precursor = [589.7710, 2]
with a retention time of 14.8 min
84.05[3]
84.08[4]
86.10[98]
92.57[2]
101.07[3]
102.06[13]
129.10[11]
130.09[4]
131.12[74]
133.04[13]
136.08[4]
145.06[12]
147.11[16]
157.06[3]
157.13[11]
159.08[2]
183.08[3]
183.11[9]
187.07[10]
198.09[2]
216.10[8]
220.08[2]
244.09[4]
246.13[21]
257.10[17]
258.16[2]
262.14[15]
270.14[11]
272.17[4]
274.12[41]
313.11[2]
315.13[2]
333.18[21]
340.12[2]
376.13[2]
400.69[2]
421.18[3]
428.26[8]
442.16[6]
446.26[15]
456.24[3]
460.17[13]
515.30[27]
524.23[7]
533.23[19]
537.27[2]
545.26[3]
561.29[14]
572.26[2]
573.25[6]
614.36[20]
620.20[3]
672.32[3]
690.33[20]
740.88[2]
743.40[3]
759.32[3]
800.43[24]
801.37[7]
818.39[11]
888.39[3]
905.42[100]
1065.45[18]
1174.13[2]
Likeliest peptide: LC(cam)SQEDIADK
Assignment confidence: 99%
PTMs: carbamidomethylation on C2 | Formula: C47H79N13O20S | Calculated monoisotopic mass: 1177.5285 Da | Matched intensity: 65% | Bonds covered: 9 of 9 | Precursor neutral mass: 1177.527 Da | Order taken from the database: none
Peak assignments: immonium E-H2O (84.05); immonium K-NH3 (84.08); immonium L/I (86.10); immonium Q (101.07); immonium E (102.06); y_1-H2O (129.10); y_1-NH3 (130.09); immonium C(cam) (133.04); y_1 (147.11); internal-AD-CO (159.08); internal-AD (187.07); internal-SQ-H2O (198.09); internal-SQ (216.10); a_2 (246.13); y_2 (262.14); b_2 (274.12); y_3 (333.18); y_7-H2O++ (400.69); y_4 (446.26); internal-SQED (460.17); y_9-H2O++ (524.23); y_9++ (533.23); y_5 (561.29); y_6-H2O (672.32); y_6 (690.33); y_7-NH3 (801.37); y_7 (818.39); y_8-NH3 (888.39); y_8 (905.42); y_9 (1065.45)

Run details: Sample: Homo sapiens. Conditions of this sample: run type: fraction series; strain: Hep3B; material: cells; health: hepatocellular carcinoma; method: Q Exactive, data-dependent LC-MS/MS; fraction: fraction 14. Fragmentation | HCD.